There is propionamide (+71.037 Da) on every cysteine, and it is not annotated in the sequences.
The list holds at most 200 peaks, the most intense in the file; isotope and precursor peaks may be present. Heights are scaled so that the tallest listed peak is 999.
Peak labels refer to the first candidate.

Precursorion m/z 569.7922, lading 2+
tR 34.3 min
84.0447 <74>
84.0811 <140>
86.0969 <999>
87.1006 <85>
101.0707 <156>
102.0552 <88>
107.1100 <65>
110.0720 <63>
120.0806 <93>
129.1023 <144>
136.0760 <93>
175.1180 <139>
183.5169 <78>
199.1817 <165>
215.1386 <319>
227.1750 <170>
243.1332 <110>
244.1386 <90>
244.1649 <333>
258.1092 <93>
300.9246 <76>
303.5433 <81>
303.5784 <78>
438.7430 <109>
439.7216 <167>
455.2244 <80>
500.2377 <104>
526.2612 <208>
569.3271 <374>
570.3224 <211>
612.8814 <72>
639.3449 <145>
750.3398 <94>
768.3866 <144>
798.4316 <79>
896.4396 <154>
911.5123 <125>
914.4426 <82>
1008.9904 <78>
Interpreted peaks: 175.1180 y1 +R, 526.2612 y4 +STY, 639.3449 y5 +I, 768.3866 y6 +E, 896.4396 y7 +Q, 243.1332 b2 +LE, 500.2377 b4 +QE, 439.7216 y7-H2O²⁺, 215.1386 a2, 258.1092 int. EQ, 84.0447 immonium E-H2O, 86.0969 immonium L/I, 101.0707 immonium Q, 102.0552 immonium E, 136.0760 immonium Y, 87.1006 immonium L/I isotope
First choice: LEQEISTYR (very strong)
Chemical formula: C49H79N13O18; Theoretical neutral mass: 1137.5666 Da; Explained intensity: 52%; Protein's organism: Bos taurus; Order taken from the database: L1-E2, S6-Y8

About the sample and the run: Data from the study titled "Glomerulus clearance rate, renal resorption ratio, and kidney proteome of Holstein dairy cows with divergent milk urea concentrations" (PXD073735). In terms of species, the sample is from Bos taurus. Sample conditions: strain: German Holstein; material: kidney cortex and medulla; medium: total mixed ration, 15% crude protein. Enzymatic digestion was performed using trypsin. Note that the instrument was Q Exactive HF.